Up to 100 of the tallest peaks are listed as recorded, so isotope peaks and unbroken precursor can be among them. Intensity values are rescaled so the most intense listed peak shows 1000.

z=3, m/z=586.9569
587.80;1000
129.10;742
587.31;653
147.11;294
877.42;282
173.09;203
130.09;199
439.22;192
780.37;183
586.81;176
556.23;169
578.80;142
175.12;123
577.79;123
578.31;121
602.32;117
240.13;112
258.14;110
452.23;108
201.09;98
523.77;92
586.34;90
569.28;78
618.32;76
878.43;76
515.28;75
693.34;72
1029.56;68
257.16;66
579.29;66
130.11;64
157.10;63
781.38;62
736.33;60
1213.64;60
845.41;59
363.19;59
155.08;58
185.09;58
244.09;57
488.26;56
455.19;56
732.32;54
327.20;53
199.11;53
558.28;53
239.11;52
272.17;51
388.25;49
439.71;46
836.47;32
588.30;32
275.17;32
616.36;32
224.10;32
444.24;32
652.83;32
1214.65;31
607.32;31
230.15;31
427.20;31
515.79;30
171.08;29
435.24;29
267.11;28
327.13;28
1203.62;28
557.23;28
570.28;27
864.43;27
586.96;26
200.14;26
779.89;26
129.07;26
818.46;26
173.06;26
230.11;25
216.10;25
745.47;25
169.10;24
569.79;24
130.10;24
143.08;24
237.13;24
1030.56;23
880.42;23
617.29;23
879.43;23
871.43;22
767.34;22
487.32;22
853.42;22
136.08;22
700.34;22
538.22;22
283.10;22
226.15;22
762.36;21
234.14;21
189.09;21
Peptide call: STEHTPTKPSGSSVSEK
Assignment confidence: secure, 99%
Modifications: none
Molecular formula: C72H119N21O30
Theoretical neutral mass: 1757.8432 Da
Precursor error: +3.2 ppm
Matched intensity: 39%
Residues the ladder does not order: S1-T2, E3-H4, P6-K8, G11-V14, S15-E16
Peak annotations: y1-H2O = 129.10, y1-NH3 = 130.09, y1-H2O iso1 = 130.11, y1 = 147.11, b2-H2O = 171.08, y3-H2O++ = 173.09, b2 = 189.09, y2-H2O = 258.14, internal-PTK = 327.20, y3 = 363.19, y9++ = 439.22, y4-H2O = 444.24, b4 = 455.19, b5-H2O = 538.22, b5 = 556.23, p+++ = 586.96, y12++ = 602.32, y13++ = 652.83, y7 = 693.34, b7-H2O = 736.33, y8-H2O = 762.36, y8 = 780.37, y8 iso1 = 781.38, b8-H2O = 864.43, y9 = 877.42, y9 iso1 = 878.43, y9 iso2 = 879.43, y12 = 1203.62

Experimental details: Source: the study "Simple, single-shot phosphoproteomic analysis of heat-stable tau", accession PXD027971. Species in the dataset: Macaca mulatta and Rattus norvegicus. Sample details: material: dorsolateral prefrontal cortex; time: 25.3 years of age; age group: aged; extract: heat-stable fraction, total lysate (unenriched). Cleavage enzyme: trypsin. MS/MS acquired on Q Exactive.